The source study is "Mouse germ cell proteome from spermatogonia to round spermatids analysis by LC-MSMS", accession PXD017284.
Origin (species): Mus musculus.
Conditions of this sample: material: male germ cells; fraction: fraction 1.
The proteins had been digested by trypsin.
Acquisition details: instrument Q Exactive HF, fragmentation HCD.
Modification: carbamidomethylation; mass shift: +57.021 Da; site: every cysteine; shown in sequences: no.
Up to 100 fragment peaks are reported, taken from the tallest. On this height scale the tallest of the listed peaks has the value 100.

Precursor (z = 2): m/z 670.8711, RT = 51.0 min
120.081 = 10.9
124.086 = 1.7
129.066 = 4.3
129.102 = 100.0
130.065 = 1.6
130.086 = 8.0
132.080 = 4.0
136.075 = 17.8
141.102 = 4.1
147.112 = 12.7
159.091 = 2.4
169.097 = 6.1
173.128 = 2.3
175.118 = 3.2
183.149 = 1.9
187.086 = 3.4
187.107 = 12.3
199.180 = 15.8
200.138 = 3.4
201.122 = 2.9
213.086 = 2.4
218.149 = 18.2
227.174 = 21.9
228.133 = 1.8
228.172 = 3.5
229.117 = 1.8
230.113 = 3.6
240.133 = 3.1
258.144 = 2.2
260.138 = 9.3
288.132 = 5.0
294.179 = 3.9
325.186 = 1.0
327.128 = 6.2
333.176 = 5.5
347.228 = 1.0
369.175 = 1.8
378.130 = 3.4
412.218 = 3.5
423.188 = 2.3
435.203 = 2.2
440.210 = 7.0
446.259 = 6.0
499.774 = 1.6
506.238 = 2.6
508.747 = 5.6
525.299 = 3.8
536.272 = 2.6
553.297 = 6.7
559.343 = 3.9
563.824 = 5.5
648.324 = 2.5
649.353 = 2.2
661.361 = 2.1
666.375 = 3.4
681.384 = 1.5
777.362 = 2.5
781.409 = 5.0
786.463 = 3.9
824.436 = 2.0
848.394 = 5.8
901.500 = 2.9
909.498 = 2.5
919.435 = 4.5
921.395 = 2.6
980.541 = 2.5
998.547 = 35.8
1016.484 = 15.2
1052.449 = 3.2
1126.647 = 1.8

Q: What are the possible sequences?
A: DVKPDNLLLDAK (firm)

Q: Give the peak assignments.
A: 147.112 (y1 +K), 218.149 (y2 +A), 333.176 (y3 +D), 446.259 (y4 +L), 559.343 (y5 +L), 786.463 (y7 +NL), 901.500 (y8 +D), 998.547 (y9 +P), 499.774 (y9++), 1126.647 (y10 +K), 563.824 (y10++), 129.102 (y1-H2O), 130.086 (y1-NH3), 200.138 (y2-H2O), 201.122 (y2-NH3), 980.541 (y9-H2O), 325.186 (b3-H2O), 553.297 (b10-H2O++), 187.107 (a2), 327.128 (internal PDN), 440.210 (internal PDNL), 666.375 (internal PDNLLL)
Probably mixed in: LLVPAAEGEDSLK (2+), giving 227.174 (b2), 347.228 (y3), 777.362 (y7), 848.394 (y8), 919.435 (y9), 1016.484 (y10)